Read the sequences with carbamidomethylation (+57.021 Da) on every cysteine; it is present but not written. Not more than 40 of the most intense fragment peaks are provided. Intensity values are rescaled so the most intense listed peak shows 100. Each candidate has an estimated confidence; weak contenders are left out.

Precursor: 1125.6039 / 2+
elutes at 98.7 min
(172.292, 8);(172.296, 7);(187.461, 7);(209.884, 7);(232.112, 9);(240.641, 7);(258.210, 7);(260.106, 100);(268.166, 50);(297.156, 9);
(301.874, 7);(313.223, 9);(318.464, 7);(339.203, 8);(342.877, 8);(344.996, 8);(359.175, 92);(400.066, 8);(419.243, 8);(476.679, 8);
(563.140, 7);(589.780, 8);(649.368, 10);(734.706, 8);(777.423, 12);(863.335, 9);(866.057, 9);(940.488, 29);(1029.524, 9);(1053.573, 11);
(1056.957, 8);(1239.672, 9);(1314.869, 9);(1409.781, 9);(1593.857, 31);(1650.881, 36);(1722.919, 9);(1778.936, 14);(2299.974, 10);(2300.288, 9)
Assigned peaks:
y5: 649.37
y6: 777.42
y7: 940.49
y8: 1053.57
y10: 1239.67
y12: 1409.78
y14: 1593.86
y15: 1650.88
y17: 1778.94
b2: 260.11
b3: 359.18
a2: 232.11
Hits:
1) VCVIGAGPSGLSVLYQFNQLK (0.99)
PTMs: only the fixed ones
Molecular formula: C102H164N26O29S
Error: +2.4 ppm
Backbone bonds with an ion: 11 of 20
Measured neutral mass: 2249.193 Da
Order not fixed by the main ion series: V1-C2, G5-A6, P8-S9, G10-L11, S12-V13, F17-K21

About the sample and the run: Proteins were cut into peptides with trypsin. Instrument of acquisition: Q Exactive.